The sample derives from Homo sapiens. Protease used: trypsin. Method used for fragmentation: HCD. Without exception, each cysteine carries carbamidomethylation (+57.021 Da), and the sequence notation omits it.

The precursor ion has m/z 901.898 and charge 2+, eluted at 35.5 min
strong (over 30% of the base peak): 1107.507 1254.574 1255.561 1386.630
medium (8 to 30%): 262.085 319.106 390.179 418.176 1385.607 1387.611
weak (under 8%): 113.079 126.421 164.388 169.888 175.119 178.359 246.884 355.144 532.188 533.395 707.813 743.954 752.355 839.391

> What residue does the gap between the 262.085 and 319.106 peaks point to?
Gap: 57.021 | Match: glycine (G) | Residue mass: 57.021

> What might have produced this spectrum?
M(+15.99)NGVMFPGNSPSYTER
How sure: 99%

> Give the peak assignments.
175.119 (y1), 262.085 (b2), 319.106 (b3), 390.179 (a4), 418.176 (b4), 532.188 (b5-NH3), 752.355 (y6), 839.391 (y7), 1107.507 (y10), 1254.574 (y11), 1385.607 (y12)